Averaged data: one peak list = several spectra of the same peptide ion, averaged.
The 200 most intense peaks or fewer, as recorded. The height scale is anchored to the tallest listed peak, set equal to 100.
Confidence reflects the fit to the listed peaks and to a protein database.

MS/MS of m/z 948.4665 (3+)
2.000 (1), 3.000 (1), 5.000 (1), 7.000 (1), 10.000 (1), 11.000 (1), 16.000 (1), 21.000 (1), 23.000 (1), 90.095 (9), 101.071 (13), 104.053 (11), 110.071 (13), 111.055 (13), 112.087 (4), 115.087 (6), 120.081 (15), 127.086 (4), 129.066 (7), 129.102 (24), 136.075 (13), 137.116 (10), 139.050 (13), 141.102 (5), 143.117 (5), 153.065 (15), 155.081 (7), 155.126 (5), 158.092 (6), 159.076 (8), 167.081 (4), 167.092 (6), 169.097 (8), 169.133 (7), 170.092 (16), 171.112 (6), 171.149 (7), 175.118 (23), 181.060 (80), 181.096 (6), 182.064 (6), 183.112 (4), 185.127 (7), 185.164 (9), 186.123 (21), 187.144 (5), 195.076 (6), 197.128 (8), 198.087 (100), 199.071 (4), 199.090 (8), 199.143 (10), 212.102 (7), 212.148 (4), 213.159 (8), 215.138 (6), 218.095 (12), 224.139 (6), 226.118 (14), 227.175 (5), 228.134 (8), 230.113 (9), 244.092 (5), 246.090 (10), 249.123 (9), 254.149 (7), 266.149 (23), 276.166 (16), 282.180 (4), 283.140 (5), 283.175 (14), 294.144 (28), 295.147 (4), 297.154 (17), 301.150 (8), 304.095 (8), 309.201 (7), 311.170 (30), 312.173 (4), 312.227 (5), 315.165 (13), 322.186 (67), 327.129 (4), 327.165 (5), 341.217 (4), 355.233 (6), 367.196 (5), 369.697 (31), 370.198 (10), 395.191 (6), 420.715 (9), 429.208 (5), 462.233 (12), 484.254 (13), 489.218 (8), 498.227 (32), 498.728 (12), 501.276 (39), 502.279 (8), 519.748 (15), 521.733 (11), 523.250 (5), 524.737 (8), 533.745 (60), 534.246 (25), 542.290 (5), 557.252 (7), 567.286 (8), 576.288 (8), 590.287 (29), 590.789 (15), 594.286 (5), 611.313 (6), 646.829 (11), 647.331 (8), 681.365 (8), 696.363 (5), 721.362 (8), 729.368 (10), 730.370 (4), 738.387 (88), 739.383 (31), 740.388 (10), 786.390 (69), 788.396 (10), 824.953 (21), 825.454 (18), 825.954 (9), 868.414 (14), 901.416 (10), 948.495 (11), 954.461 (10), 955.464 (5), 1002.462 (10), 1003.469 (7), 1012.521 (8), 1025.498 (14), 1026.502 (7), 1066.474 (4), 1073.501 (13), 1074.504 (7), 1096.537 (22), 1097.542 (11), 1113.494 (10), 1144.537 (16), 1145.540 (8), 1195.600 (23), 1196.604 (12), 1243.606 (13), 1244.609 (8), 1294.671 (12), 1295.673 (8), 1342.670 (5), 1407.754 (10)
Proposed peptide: NMIT[GG]GAAQMDGAILVVAATDGPMPQTR
Conf.: very likely
Other possibilities: none close
Monoisotopic mass: 2842.3776 Da | Explained intensity: 17% | Order not shown by the fragments: N1-M2, I3-Q8, M9-L14, T19-D20, P22-M23, P24-Q25
Matched peaks: 101.07 = imm(Q); 104.05 = imm(M); 112.09 = imm(R-17); 158.09 = y1-17; 175.12 = y1; 218.10 = a2; 246.09 = b2; 276.17 = y2; 484.25 = y4-17; 501.28 = y4; 502.28 = y4 M+1; 729.37 = y6; 730.37 = y6 M+1; 786.39 = y7; 901.42 = b8; 1002.46 = y9; 1003.47 = y9 M+1; 1073.50 = y10; 1074.50 = y10 M+1; 1144.54 = y11; 1145.54 = y11 M+1; 1243.61 = y12; 1244.61 = y12 M+1; 1342.67 = y13

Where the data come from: Derived from Escherichia coli. Note that fragmentation was by HCD.